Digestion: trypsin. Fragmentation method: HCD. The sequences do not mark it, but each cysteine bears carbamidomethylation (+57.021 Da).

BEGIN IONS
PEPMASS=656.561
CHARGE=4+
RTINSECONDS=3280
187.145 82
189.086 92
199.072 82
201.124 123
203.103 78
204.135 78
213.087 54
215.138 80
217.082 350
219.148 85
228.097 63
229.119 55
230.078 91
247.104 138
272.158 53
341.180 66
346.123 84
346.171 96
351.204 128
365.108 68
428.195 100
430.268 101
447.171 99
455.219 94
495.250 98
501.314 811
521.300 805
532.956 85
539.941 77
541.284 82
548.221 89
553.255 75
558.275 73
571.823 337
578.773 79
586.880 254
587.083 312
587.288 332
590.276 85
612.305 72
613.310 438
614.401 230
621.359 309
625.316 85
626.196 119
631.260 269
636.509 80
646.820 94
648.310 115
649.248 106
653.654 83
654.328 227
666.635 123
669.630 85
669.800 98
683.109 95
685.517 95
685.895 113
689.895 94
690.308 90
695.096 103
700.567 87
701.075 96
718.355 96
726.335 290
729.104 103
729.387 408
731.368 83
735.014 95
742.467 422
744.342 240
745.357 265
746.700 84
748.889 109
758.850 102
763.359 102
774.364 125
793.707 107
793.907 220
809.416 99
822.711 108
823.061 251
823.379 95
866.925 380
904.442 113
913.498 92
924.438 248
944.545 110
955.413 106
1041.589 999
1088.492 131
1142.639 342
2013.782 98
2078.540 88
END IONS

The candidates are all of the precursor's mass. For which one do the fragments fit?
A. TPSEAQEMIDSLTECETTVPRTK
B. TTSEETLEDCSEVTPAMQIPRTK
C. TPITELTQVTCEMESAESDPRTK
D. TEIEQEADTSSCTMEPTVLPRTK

The peptide is TTSEETLEDCSEVTPAMQIPRTK (B). Count the b and y ions that match: 1 for A, 15 for B, 2 for C and 2 for D.

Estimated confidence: 99%
Ions assigned:
ion	m/z
b2+	203.103
SEE internal	346.123
PAMQ internal	428.195
TSEE internal	447.171
y4+	501.314
y9++	521.300
y14+++	539.941
PAMQI internal	541.284
b5+	548.221
y10++	571.823
y5+	614.401
y11++	621.359
b6-H2O+	631.260
y13++	729.387
y6+	742.467
b7-H2O+	744.342
y14++	809.416
y15++	866.925
y8+	944.545
y9+	1041.589
y10+	1142.639